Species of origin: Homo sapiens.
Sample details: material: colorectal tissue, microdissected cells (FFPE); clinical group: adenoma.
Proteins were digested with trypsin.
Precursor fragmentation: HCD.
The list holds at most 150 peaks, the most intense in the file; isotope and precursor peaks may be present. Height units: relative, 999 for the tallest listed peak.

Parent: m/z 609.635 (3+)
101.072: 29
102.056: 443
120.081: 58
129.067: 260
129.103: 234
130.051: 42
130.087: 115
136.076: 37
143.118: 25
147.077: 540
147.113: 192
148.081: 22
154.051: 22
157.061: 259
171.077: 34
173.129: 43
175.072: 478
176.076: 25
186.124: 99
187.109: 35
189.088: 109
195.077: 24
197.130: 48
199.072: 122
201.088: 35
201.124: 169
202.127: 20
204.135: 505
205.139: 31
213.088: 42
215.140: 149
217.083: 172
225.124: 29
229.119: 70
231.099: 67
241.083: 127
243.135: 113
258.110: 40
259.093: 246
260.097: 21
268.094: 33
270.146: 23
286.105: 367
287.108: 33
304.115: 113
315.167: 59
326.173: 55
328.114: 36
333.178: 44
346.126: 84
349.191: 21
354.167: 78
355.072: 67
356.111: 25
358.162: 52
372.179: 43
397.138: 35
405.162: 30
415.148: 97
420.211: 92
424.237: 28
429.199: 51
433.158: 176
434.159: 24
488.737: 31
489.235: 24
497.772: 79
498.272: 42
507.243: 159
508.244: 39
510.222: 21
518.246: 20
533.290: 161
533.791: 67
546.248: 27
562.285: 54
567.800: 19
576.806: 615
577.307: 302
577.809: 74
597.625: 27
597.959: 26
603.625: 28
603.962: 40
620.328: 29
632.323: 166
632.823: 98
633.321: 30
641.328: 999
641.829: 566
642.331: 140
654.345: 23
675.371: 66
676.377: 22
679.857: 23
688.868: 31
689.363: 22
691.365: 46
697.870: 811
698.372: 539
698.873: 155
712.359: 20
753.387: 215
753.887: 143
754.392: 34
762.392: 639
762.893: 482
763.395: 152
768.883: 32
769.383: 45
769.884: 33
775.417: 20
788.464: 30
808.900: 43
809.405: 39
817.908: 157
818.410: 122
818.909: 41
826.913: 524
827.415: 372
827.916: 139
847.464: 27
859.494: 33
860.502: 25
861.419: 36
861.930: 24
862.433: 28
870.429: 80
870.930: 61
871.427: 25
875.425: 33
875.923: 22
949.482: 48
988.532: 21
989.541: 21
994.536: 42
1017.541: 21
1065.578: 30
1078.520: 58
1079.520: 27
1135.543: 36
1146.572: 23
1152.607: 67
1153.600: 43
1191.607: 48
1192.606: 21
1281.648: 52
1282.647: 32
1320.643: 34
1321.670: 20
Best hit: SSEEIESAFRALSSEGK [99%]
Intensity explained: 87%; Cleavages seen: 16 of 16; Protein match: Spectrin alpha chain, non-erythrocytic 1 (SPTAN1, Q13813); Location: 2405-2421; Species: Homo sapiens
Interpreted peaks: 102.056 is immonium E, 120.081 is immonium F, 129.103 is y(1)-H2O+, 130.087 is y(1)-NH3+, 147.077 is a(2)+, 147.113 is y(1)+, 148.081 is a(2)+ isotope, 157.061 is b(2)-H2O+, 173.129 is int. LS-CO, 175.072 is b(2)+, 176.076 is b(2)+ isotope, 186.124 is y(2)-H2O+, 187.109 is y(2)-NH3+, 189.088 is int. SE-CO, 199.072 is int. SE-H2O, 201.124 is int. LS, 202.127 is int. LS isotope, 204.135 is y(2)+, 205.139 is y(2)+ isotope, 215.140 is int. EI-CO, 217.083 is int. SE, 225.124 is int. EI-H2O, 231.099 is int. EE-CO, 241.083 is int. EE-H2O, 243.135 is int. EI, 259.093 is int. EE, 260.097 is int. EE isotope, 286.105 is b(3)-H2O+, 287.108 is b(3)-H2O+ isotope, 304.115 is b(3)+, 315.167 is y(3)-H2O+, 328.114 is int. SEE-H2O, 333.178 is y(3)+, 346.126 is int. SEE, 354.167 is int. EEI-H2O, 372.179 is int. EEI, 405.162 is a(4)+, 415.148 is b(4)-H2O+, 420.211 is y(4)+, 424.237 is y(8)++, 433.158 is b(4)+, 434.159 is b(4)+ isotope, 497.772 is y(9)++, 498.272 is y(9)++ isotope, 507.243 is y(5)+, 508.244 is y(5)+ isotope, 518.246 is a(5)+, 533.290 is y(10)++, 533.791 is y(10)++ isotope, 546.248 is b(5)+, 567.800 is y(11)-H2O++, 576.806 is y(11)++, 577.307 is y(11)++ isotope, 577.809 is y(11)++ 2nd isotope, 603.625 is precursor-H2O+++, 603.962 is precursor-NH3+++, 620.328 is y(6)+, 632.323 is y(12)-H2O++, 632.823 is y(12)-H2O++ isotope, 633.321 is y(12)-H2O++ 2nd isotope, 641.328 is y(12)++, 641.829 is y(12)++ isotope, 642.331 is y(12)++ 2nd isotope, 688.868 is y(13)-H2O++, 689.363 is y(13)-H2O++ isotope, 691.365 is y(7)+, 697.870 is y(13)++, 698.372 is y(13)++ isotope, 698.873 is y(13)++ 2nd isotope, 753.387 is y(14)-H2O++, 753.887 is y(14)-H2O++ isotope, 754.392 is y(14)-H2O++ 2nd isotope, 762.392 is y(14)++, 762.893 is y(14)++ isotope, 763.395 is y(14)++ 2nd isotope, 817.908 is y(15)-H2O++, 818.410 is y(15)-H2O++ isotope, 818.909 is y(15)-H2O++ 2nd isotope, 826.913 is y(15)++, 827.415 is y(15)++ isotope, 827.916 is y(15)++ 2nd isotope, 847.464 is y(8)+, 861.419 is y(16)-H2O++, 870.429 is y(16)++, 870.930 is y(16)++ isotope, 871.427 is y(16)++ 2nd isotope, 994.536 is y(9)+, 1065.578 is y(10)+, 1152.607 is y(11)+, 1153.600 is y(11)+ isotope, 1281.648 is y(12)+, 1282.647 is y(12)+ isotope, 1320.643 is b(12)+